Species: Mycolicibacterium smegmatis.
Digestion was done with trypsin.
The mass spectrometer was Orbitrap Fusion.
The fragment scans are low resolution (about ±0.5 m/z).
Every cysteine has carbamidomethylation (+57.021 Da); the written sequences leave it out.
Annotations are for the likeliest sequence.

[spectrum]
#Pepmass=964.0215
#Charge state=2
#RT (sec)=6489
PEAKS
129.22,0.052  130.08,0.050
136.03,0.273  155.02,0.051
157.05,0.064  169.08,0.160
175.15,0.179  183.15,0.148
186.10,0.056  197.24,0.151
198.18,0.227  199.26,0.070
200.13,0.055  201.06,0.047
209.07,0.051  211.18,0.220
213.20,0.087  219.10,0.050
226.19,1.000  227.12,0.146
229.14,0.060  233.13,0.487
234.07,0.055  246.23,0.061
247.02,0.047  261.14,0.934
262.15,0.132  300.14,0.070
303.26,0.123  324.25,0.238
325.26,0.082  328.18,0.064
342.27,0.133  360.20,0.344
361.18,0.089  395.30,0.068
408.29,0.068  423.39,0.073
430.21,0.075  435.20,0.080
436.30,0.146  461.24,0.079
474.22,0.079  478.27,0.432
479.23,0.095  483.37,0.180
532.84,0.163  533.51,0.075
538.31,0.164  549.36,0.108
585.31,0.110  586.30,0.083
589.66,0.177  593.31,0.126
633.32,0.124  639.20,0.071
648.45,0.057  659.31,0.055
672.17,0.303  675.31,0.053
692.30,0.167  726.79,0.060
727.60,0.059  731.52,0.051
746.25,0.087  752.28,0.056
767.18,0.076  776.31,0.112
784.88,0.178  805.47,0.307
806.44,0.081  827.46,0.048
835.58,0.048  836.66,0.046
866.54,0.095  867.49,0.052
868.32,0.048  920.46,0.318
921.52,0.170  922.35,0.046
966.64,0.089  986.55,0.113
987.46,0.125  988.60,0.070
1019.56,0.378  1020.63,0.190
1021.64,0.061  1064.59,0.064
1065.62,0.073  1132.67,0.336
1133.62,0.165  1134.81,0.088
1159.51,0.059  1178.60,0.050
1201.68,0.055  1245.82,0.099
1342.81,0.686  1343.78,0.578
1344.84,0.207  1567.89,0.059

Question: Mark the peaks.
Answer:
y1 175.15
y2 246.23
y4 478.27
y5 593.31
y6 692.30
y7 805.47
y8 920.46
y9 1019.56
y10 1132.67
y11 1245.82
y12 1342.81
y12++ 672.17
y14 1567.89
b2 261.14
b3 360.20
b5 585.31
y1-H2O 157.05
y2-NH3 229.14
y4-NH3 461.24
y6-NH3 675.31
b3-H2O 342.27
a2 233.13
b3 M+1 361.18
y4 M+1 479.23
y7 M+1 806.44
y8 M+1 921.52
y9 M+1 1020.63
y10 M+1 1133.62
y12 M+1 1343.78

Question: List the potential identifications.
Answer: YPVPQPLLVDIVDTMAR
Reliability: 0.99
Other possibilities: none in contention

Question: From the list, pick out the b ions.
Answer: b2, b3 and b5.

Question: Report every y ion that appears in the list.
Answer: y1, y2, y4, y5, y6, y7, y8, y9, y10, y11, y12 and y14.